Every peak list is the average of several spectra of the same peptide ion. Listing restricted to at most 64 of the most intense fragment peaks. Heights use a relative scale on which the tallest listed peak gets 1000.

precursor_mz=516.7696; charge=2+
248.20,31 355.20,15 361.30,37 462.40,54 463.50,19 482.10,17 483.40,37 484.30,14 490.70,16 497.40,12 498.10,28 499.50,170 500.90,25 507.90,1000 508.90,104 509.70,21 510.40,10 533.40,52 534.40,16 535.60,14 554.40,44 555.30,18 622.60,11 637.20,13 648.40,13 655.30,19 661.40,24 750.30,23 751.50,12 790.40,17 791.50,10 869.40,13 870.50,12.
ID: QNEQATLTK
Certainty: very strong
Runners-up: none found
Mods: none; Calculated mass: 1031.5247 Da; Matched intensity: 67%; Backbone bonds with an ion: 5 of 8; Species: Escherichia coli; Residues the ladder does not order: Q1-E3, T8-K9
Assignments: 248.20 y2 | 361.30 y3 | 462.40 y4 | 463.50 y4 M+1 | 507.90 prec-H2O^2 | 533.40 y5 | 534.40 y5 M+1 | 554.40 b5-NH3 | 555.30 b5-NH3 M+1 | 661.40 y6

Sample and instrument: The biological source of the sample is Escherichia coli. Fragmentation technique: CID. Fragments were measured at unit resolution, so match them within 0.5 m/z.